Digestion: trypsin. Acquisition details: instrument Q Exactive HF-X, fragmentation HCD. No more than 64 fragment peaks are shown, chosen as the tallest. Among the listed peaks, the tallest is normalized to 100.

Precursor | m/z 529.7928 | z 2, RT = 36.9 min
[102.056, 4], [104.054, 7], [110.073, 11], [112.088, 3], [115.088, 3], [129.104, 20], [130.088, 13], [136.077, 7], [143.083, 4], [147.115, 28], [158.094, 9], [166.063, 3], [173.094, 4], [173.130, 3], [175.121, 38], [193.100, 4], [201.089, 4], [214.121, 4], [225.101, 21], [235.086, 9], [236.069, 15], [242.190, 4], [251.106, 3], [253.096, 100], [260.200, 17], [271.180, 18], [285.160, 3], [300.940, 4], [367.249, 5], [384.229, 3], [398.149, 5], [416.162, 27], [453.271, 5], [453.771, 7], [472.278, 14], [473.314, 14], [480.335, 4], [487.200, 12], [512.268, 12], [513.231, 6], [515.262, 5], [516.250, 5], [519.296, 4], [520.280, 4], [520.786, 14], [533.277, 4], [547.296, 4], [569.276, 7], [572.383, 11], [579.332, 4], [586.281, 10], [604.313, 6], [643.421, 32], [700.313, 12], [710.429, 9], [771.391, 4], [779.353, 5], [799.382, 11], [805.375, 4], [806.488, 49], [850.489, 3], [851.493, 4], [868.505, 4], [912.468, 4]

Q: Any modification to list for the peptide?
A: Nope.

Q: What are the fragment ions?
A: b2 = 253.10 | y8 = 806.49 | y7 = 643.42 | y1 = 147.12 | b3 = 416.16 | a2 = 225.10 | y1-H2O = 129.10 | y2 = 260.20 | y5 = 473.31 | p-H2O(2+) = 520.79 | y9(2+) = 472.28 | y1-NH3 = 130.09 | b7 = 700.31 | b4 = 487.20 | y6 = 572.38 | b8 = 799.38 | imm. H = 110.07 | b2-H2O = 235.09 | imm. Y = 136.08 | b3-H2O = 398.15 | internal VGG = 214.12 | a8 = 771.39 | y2-H2O = 242.19 | b9 = 912.47 | internal AVGG = 285.16

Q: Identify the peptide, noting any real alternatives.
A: {"DHYAVGGVLK": 0.99}

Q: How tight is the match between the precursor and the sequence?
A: The theoretical m/z is 529.7851, which gives an error of +14.5 ppm.

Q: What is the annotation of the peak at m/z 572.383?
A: The ion y6 accounts for m/z 572.383: the last 6 residues (VGGVLK), charge 1+.